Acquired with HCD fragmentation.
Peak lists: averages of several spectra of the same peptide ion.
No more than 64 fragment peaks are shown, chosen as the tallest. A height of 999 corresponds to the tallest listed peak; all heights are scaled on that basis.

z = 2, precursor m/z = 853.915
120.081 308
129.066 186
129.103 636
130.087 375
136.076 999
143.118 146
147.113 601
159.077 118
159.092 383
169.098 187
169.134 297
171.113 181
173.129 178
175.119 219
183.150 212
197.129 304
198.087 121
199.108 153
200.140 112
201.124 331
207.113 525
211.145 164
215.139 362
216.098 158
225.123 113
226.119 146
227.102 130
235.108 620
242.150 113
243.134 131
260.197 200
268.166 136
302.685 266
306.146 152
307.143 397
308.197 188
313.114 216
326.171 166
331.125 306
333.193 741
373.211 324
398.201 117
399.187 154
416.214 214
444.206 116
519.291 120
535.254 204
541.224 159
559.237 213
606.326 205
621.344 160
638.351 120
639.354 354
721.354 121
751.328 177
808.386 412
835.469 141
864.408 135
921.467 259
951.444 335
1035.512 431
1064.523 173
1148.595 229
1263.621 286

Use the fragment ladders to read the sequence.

Precursor m/z 853.915 at 2+ works out to 1705.815 Da neutral mass.

The y series goes from the C-terminus, and its starting value is water plus a proton (19.018):
y1 147.113: +128.095 = K
y2 333.193: +186.080 = W
y? 519.291: +186.098 = a gap consistent with W, or S + V
y? 606.326: +87.035 = S
y? 721.354: +115.028 = D
y? 808.386: +87.032 = S
y? 921.467: +113.081 = L/I
y? 1035.512: +114.045 = N
y? 1148.595: +113.083 = L/I
y? 1263.621: +115.026 = D
Last y ion to whole peptide (MH+): 443.20 = a gap that this step does not resolve

b series, reading in from the N-terminus, initial value a proton (1.007):
b? 129.066: +128.059 = a gap consistent with Q, or A + G
b? 216.098: +87.032 = S
b? 331.125: +115.027 = D
b? 444.206: +113.081 = L/I
b? 559.237: +115.031 = D

From these steps alone: [128.059 Da]SDLDLNLSDS[186.098 Da]WK. Mass does not tell L from I, so L stands for either.

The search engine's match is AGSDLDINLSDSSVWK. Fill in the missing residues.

Gap 128.059 -> AG (128.059)
Gap 186.098 -> SV (186.100)
Total: 1705.816 Da calculated, 1705.815 Da from the precursor.

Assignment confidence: 99%
Fragment annotation: 129.066 [b_2]; 129.103 [y_1-H2O]; 130.087 [y_1-NH3]; 147.113 [y_1]; 159.092 [immonium W]; 198.087 [b_3-H2O]; 216.098 [b_3]; 313.114 [b_4-H2O]; 331.125 [b_4]; 333.193 [y_2]; 416.214 [a_5]; 444.206 [b_5]; 519.291 [y_4]; 541.224 [b_6-H2O]; 559.237 [b_6]; 606.326 [y_5]; 721.354 [y_6]; 808.386 [y_7]; 921.467 [y_8]; 1035.512 [y_9]; 1148.595 [y_10]; 1263.621 [y_11]